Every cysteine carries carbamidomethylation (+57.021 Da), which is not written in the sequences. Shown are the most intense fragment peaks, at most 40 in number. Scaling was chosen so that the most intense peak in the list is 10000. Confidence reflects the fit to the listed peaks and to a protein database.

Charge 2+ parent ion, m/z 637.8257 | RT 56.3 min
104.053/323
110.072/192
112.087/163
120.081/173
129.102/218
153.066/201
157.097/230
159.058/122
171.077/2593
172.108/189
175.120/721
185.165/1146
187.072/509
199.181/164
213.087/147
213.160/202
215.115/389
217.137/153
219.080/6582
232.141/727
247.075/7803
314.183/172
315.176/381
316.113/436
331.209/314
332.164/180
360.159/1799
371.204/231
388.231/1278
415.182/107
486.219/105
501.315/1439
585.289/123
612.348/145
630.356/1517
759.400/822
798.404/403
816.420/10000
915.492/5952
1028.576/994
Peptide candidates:
1. DMLVGEELGVGR 0.99
Matched intensity: 91%
Backbone bonds with an ion: 10 of 11
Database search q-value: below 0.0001
Residues the ladder does not order: D1-M2
What each peak is: 104.05 [immonium M], 112.09 [immonium R-NH3], 129.10 [internal VG-CO], 157.10 [internal VG], 175.12 [y1+], 185.17 [internal LV-CO], 187.07 [internal GE], 213.16 [internal LV], 215.12 [y2-NH3+], 219.08 [a2+], 232.14 [y2+], 247.08 [b2+], 314.18 [y3-NH3+], 316.11 [internal GEE], 331.21 [y3+], 332.16 [a3+], 360.16 [b3+], 371.20 [y4-NH3+], 388.23 [y4+], 415.18 [internal VGEE], 501.32 [y5+], 612.35 [y6-H2O+], 630.36 [y6+], 759.40 [y7+], 798.40 [y8-H2O+], 816.42 [y8+], 915.49 [y9+], 1028.58 [y10+]

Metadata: Recorded for this sample: material: cell pellet. The proteins underwent trypsin digestion. Instrument: Q Exactive.